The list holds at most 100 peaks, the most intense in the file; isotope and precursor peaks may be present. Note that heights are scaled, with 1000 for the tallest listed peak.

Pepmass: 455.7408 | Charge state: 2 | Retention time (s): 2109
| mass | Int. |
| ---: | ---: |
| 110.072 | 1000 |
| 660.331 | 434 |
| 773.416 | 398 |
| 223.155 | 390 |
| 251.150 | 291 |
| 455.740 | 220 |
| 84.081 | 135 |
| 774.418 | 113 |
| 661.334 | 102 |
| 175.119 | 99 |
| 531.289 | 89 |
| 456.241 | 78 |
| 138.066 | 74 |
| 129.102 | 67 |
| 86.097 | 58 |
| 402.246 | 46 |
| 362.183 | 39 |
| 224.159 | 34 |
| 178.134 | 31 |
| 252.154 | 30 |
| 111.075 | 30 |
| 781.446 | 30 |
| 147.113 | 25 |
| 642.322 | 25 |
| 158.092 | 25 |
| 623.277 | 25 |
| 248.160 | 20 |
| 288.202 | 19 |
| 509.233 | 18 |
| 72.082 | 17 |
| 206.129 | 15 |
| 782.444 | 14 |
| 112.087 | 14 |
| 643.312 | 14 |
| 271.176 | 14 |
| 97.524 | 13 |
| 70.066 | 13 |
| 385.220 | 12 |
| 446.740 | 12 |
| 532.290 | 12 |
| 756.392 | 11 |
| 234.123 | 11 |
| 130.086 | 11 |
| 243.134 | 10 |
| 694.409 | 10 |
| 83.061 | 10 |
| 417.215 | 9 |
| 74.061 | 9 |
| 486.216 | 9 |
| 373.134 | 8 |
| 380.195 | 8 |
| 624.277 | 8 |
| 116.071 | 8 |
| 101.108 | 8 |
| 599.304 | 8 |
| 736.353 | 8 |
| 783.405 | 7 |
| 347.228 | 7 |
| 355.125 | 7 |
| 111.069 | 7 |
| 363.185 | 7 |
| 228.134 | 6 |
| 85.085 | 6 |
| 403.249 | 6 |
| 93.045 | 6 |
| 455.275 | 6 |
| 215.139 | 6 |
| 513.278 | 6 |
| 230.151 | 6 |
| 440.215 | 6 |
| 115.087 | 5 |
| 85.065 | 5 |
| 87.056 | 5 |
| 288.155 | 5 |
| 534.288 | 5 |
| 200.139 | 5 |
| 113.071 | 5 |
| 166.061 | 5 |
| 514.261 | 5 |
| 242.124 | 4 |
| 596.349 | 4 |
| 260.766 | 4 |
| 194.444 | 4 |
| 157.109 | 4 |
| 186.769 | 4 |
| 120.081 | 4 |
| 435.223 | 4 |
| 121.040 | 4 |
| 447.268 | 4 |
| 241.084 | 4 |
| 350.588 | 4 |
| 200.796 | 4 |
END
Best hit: HLEENLR
P(correct): 99%
Competing matches: none in contention
Modified residues: none
Share of listed intensity explained: 84%
Bond coverage: 6 of 6
Observed mass: 909.467 Da
Labelled peaks: 175.12 [y1]; 288.20 [y2]; 402.25 [y3]; 531.29 [y4]; 660.33 [y5]; 773.42 [y6]; 251.15 [b2]; 380.20 [b3]; 509.23 [b4]; 623.28 [b5]; 157.11 [y1-H2O]; 158.09 [y1-NH3]; 271.18 [y2-NH3]; 385.22 [y3-NH3]; 513.28 [y4-H2O]; 514.26 [y4-NH3]; 642.32 [y5-H2O]; 756.39 [y6-NH3]; 362.18 [b3-H2O]; 223.16 [a2]; 446.74 [prec-H2O++]; 455.74 [prec++]; 200.14 [int NL-CO]; 215.14 [int LE-CO]; 228.13 [int NL]; 243.13 [int LE]; 355.13 [int EEN-H2O]; 373.13 [int EEN]; 486.22 [int LEEN]; 86.10 [imm(L/I)]; 87.06 [imm(N)]; 110.07 [imm(H)]; 112.09 [imm(R-NH3)]; 111.08 [imm(H) 13C]; 224.16 [a2 13C]; 252.15 [b2 13C]; 363.19 [b3-H2O 13C]; 403.25 [y3 13C]; 456.24 [prec++ 13C]; 532.29 [y4 13C]; 624.28 [b5 13C]; 661.33 [y5 13C]; 774.42 [y6 13C]

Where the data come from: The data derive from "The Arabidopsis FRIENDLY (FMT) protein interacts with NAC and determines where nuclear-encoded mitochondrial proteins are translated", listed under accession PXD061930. Derived from Arabidopsis thaliana. Recorded for this sample: material: seedlings; time: 8 days growth, 6 h biotin labelling; medium: liquid medium; extract: streptavidin-purified biotinylated proteins, on-bead trypsin digest. Digested with trypsin. The instrument used was Q Exactive Plus.